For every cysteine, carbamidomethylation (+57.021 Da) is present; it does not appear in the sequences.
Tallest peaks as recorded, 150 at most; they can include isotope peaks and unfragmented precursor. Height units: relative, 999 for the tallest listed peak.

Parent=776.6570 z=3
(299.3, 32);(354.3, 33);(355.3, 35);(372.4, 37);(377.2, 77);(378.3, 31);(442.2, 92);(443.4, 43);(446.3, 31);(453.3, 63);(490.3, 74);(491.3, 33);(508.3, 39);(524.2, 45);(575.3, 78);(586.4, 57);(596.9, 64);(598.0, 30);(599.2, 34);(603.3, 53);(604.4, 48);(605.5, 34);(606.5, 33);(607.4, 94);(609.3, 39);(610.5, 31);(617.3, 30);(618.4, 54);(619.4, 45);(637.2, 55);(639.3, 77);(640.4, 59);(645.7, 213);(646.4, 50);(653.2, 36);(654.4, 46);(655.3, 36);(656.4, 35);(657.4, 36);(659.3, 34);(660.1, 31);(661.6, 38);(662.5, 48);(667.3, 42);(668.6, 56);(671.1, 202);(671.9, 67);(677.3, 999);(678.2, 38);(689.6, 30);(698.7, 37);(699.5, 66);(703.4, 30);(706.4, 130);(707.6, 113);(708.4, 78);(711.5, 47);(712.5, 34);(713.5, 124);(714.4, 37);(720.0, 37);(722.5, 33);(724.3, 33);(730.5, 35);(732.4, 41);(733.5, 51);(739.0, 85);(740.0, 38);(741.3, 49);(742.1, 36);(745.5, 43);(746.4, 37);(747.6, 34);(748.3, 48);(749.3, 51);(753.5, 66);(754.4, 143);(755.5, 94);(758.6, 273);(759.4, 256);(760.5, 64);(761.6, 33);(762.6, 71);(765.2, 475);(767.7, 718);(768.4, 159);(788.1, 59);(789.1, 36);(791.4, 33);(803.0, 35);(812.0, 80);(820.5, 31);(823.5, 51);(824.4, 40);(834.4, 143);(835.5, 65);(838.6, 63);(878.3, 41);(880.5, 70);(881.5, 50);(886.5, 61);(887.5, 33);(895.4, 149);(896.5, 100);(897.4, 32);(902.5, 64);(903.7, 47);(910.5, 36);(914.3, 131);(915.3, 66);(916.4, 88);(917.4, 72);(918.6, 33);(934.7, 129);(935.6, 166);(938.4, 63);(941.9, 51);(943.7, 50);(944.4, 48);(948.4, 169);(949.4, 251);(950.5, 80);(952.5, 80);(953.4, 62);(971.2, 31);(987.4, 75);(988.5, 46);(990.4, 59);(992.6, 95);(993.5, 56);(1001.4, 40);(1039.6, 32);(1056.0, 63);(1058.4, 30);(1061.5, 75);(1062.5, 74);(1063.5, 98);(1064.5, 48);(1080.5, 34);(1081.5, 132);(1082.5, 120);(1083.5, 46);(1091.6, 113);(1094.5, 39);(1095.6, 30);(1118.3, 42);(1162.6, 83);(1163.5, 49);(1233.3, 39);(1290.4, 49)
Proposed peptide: YYDPNTCGFDFNGAMEDIAK
Confidence: 99%
Molecular formula: C102H142N24O35S2
Calculated monoisotopic mass: 2326.9511 Da
Error: -0.8 ppm
Intensity explained: 21%
Cleavages seen: 11 of 19
Precursor neutral mass: 2326.949 Da
Stretches of unproven order: Y1-D3, G8-F11, G13-A14, D17-A19
Fragment assignments: b13-H2O(2+) at 767.7 | y9 at 948.4 | y16(2+) at 895.4 | y8 at 834.4 | b6 at 754.4 | b7 at 914.3 | y6 at 706.4 | b19(2+) at 1091.6 | y13(2+) at 707.6 | y18-H2O(2+) at 992.6 | b3 at 442.2 | b12-H2O(2+) at 739.0 | b14(2+) at 812.0 | y5 at 575.3 | b7 isotope at 915.3 | y8 isotope at 835.5 | b5 at 653.2 | y4 at 446.3

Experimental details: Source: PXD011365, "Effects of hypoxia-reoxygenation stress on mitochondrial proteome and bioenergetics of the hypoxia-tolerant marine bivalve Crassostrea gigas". Species of origin: Magallana gigas. Experimental condition: material: gill mitochondria; extract: phosphoprotein-enriched mitochondrial proteins. Cleavage enzyme: trypsin. Spectra were acquired by CID fragmentation. Expect fragment mass errors of up to 0.5 m/z.